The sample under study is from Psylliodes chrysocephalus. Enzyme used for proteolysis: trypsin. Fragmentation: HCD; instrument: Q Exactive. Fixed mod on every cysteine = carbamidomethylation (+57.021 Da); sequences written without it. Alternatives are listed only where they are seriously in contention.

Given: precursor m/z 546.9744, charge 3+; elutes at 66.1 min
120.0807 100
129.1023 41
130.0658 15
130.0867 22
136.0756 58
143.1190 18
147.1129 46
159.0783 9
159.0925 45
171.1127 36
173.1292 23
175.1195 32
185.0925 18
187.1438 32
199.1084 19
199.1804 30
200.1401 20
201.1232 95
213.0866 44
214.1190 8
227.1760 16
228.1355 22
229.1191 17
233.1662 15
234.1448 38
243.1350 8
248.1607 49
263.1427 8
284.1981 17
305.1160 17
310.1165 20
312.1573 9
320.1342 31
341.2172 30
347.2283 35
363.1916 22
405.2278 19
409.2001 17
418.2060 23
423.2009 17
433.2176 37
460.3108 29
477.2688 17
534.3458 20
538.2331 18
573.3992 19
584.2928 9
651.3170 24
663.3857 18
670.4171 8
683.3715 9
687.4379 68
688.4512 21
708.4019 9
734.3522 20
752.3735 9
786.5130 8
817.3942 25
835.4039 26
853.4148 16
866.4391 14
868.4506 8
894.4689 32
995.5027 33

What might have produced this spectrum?
DIGHDLTTVNLLLSK, probability 0.99

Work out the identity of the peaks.
129.1023 y1-H2O | 130.0867 y1-NH3 | 147.1129 y1 | 201.1232 a2 | 229.1191 b2 | 234.1448 y2 | 310.1165 internal GHD | 341.2172 internal NLL | 347.2283 y3 | 418.2060 b8-H2O++ | 423.2009 b4 | 460.3108 y4 | 538.2331 b5 | 573.3992 y5 | 651.3170 b6 | 670.4171 y6-NH3 | 687.4379 y6 | 734.3522 b7-H2O | 786.5130 y7 | 835.4039 b8-H2O | 853.4148 b8

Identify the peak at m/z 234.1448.
m/z 234.1448 = y2; the last 2 residues (SK), charge 1+.

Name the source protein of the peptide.
Spectrin beta chain (PSYICH_LOCUS1264, A0A9P0CIG6), residues 661 to 675.

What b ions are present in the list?
b2, b4, b5, b6 and b8.

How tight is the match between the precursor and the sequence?
Calculation gives m/z 546.9736, hence an error of +1.5 ppm.